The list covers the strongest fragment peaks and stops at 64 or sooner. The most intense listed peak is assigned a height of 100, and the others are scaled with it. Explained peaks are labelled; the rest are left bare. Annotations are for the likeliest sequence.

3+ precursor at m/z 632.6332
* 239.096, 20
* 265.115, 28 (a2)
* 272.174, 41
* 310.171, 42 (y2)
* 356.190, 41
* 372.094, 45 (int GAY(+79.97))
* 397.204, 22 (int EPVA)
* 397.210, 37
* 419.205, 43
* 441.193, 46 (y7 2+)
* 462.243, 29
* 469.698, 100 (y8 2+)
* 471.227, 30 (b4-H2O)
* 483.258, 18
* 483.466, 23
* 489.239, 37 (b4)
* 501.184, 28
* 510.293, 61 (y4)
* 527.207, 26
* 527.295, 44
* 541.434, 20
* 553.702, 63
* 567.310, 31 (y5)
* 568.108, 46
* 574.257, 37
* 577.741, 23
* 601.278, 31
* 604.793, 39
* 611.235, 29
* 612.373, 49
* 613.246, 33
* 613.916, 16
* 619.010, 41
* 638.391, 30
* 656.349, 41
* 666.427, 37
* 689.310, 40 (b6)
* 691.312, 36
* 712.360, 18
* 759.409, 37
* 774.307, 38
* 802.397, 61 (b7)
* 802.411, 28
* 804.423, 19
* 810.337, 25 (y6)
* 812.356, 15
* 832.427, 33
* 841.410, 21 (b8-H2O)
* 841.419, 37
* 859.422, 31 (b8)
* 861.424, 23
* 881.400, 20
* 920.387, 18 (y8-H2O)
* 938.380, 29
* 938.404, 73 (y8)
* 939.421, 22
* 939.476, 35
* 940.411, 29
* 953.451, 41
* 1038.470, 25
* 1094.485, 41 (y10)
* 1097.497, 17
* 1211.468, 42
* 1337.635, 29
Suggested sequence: YEPVAEIGVGAY(+79.97)GTVYK
Estimated probability: 99%
Mods: phosphorylation on Y12
Calculated monoisotopic mass: 1894.8754 Da
Precursor mass error: +1.3 ppm
Matched intensity: 34%
Bonds covered: 10 of 16
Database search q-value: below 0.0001
From protein: Cyclin-dependent kinase 4 (CDK4, P11802)
Organism: Homo sapiens
Observed mass: 1894.878 Da
Residues the ladder does not order: Y1-V4, A5-E6, T14-V15, Y16-K17

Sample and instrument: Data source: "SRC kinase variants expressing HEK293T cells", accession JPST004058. The sample analysed here came from Homo sapiens. Experimental condition: strain: HEK293T; material: cell lysate; extract: TiO2 phosphopeptide enrichment. Proteins were digested with trypsin.